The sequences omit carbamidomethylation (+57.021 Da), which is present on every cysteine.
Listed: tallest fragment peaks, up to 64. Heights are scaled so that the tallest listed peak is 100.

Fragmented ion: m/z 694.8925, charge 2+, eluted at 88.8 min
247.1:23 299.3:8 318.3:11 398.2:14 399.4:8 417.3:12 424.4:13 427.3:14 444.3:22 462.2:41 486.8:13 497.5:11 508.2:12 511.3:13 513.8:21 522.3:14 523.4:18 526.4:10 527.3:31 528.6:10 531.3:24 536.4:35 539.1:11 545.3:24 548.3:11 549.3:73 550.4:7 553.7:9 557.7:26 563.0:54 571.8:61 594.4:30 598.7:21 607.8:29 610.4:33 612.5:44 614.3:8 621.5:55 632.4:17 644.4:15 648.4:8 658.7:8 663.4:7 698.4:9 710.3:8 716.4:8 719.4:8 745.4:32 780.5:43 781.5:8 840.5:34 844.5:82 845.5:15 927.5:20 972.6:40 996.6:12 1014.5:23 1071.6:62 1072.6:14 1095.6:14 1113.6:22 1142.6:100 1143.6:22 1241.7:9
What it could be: {"KFSVSPVVQVAVE": "very strong"}
Modifications: none | Precursor error: -0.5 ppm | Explained intensity: 60% | Bonds covered: 9 of 12 | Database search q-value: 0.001 | From protein: Elongation factor 2 (eft201, O14460) | Protein's organism: Schizosaccharomyces pombe | Measured neutral mass: 1387.770 Da
Ions assigned: y2 247.1; y4 417.3; b4-H2O 444.3; b4 462.2; b9^2 486.8; y5-H2O or b10-H2O^2 527.3; b5-H2O 531.3; b10^2 536.4; y5 545.3; b5 549.3; b5 M+1 550.4; b11^2 571.8; b12^2 621.5; y6 644.4; b7 745.4; y8 840.5; b8 844.5; b8 M+1 845.5; y9 927.5; b9 972.6; b10 1071.6; b10 M+1 1072.6; y11-H2O 1095.6; y11 1113.6; b11 1142.6; b11 M+1 1143.6; b12 1241.7

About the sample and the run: This sample is of Schizosaccharomyces pombe OY26 origin. Experimental condition: strain: oy26; material: whole cell lysate; extract: in-gel digest with GluC. The protease used was Glu-C. Setup: LTQ Orbitrap Elite, CID. Fragment masses are of low resolution, good to about 0.5 m/z.